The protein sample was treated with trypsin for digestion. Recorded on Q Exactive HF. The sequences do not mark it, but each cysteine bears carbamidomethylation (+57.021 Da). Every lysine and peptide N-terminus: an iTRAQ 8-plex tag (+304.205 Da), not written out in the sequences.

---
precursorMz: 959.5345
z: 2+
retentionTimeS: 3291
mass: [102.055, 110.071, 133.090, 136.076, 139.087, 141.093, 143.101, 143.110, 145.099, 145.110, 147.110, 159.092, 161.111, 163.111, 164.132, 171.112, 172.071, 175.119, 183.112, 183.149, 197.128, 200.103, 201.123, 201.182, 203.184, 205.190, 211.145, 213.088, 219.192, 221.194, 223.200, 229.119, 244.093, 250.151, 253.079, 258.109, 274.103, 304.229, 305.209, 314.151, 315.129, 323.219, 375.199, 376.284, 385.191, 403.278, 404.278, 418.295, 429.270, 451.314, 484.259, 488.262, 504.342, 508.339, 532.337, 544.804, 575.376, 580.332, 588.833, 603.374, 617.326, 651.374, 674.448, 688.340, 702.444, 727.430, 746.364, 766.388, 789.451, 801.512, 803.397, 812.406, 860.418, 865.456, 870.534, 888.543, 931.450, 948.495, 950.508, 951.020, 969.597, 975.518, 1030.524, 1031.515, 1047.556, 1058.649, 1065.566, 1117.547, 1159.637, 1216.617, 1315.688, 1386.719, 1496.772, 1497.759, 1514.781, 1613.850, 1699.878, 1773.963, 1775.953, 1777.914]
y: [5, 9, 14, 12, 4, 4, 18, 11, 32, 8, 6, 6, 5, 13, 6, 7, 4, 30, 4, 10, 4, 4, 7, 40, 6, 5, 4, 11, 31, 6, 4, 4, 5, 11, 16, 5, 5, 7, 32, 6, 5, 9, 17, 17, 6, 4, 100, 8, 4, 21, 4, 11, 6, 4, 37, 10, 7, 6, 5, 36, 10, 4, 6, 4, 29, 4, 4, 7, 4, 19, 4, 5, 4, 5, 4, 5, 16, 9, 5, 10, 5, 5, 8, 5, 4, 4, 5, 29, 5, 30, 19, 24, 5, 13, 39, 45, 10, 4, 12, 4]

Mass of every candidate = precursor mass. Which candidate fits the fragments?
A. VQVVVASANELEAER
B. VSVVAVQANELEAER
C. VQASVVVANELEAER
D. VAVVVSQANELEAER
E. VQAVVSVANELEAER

Option: E; peptide: VQAVVSVANELEAER.

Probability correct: 99%
Identified fragments: 175.119 y1; 375.199 y3; 617.326 y5; 746.364 y6; 860.418 y7; 931.450 y8; 1030.524 y9; 1117.547 y10; 1216.617 y11; 1315.688 y12; 1386.719 y13; 1514.781 y14; 404.278 b1; 532.337 b2; 603.374 b3; 702.444 b4; 801.512 b5; 888.543 b6; 1058.649 b8; 1496.772 y14-H2O; 1497.759 y14-NH3; 870.534 b6-H2O; 969.597 b7-H2O; 376.284 a1; 504.342 a2; 575.376 a3; 674.448 a4; 950.508 precursor-H2O++; 951.020 precursor-NH3++; 171.112 int AV; 200.103 int QA; 244.093 int NE; 315.129 int ANE; 102.055 immonium E